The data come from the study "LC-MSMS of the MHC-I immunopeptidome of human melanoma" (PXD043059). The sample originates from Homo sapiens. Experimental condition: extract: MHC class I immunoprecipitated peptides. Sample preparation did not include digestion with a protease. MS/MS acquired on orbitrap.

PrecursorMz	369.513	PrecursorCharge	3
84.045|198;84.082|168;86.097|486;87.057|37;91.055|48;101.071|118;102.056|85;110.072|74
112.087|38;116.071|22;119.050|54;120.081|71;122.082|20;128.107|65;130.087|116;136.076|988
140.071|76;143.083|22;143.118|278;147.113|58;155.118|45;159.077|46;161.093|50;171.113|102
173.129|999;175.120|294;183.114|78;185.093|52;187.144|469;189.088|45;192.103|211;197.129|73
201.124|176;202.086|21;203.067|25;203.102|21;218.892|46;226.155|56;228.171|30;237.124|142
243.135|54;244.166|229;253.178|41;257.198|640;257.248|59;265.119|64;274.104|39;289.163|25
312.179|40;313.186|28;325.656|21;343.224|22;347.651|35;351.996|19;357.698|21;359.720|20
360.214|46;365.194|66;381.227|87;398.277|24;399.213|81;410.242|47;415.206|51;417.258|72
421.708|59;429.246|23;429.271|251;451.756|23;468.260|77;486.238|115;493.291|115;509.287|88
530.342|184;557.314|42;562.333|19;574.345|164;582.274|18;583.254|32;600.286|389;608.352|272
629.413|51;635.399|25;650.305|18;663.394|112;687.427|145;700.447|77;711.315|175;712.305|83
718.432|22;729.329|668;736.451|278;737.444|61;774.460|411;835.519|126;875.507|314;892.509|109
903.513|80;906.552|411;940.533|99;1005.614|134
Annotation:
m/z 175.120: y1
m/z 312.179: y2
m/z 399.213: y3
m/z 486.238: y4
m/z 600.286: y5
m/z 729.329: y6
m/z 421.708: y7^2
m/z 265.119: b2
m/z 582.274: y5-18
m/z 583.254: y5-17
m/z 711.315: y6-18
m/z 712.305: y6-17
m/z 237.124: a2
m/z 84.045: imm(E-18)
m/z 86.097: imm(L/I)
m/z 87.057: imm(N)
m/z 102.056: imm(E)
m/z 110.072: imm(H)
m/z 112.087: imm(R-17)
m/z 136.076: imm(Y)
Putative peptide: YTIENSSHR (very strong, 99%)
Chemical formula: C46H71N15O17
Bond coverage: 7 of 8
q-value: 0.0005
Organism: Homo sapiens
Stretches of unproven order: Y1-T2
Another precursor seems to contribute: TVAVKVQHPK, charge 3, m/z 369.56; its peaks: y1 147.113, b2 201.124, y2 244.166, y3 381.227, y4 509.287, y5 608.352, y6 736.451, y7 835.519, y8 906.552